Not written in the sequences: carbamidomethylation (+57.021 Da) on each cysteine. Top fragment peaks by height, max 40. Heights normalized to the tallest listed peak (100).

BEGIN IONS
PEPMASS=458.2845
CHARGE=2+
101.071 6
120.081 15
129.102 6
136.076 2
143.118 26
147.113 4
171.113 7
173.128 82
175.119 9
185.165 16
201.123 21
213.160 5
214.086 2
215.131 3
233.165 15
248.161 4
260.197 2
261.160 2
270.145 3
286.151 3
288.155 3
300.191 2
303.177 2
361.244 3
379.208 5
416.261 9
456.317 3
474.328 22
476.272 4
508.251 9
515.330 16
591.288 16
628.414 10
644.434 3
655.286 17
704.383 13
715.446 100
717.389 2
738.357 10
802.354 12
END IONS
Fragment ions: 175.119 -> y1; 303.177 -> y2; 416.261 -> y3; 515.330 -> y4; 628.414 -> y5; 715.446 -> y6; 201.123 -> b2; 288.155 -> b3; 286.151 -> y2-NH3; 270.145 -> b3-H2O; 173.128 -> a2; 185.165 -> int. LV-CO; 213.160 -> int. LV; 300.191 -> int. VSL; 101.071 -> imm Q
ID: TVSLVLQR [near certain]
Formula: C40H74N12O12
Explained intensity: 58%
Cleavages seen: 6 of 7
From protein: Acyl-CoA-binding domain-containing protein 6 (ACBD6, Q9BR61)
Residues: 269-276
Species: Homo sapiens
Order not shown by the fragments: T1-V2

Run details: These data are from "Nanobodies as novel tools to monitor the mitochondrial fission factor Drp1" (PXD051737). Sample from Homo sapiens. Peptides were produced with trypsin as the protease. The instrument used was Q Exactive HF. Note that fragments of known charge are reported as if singly charged.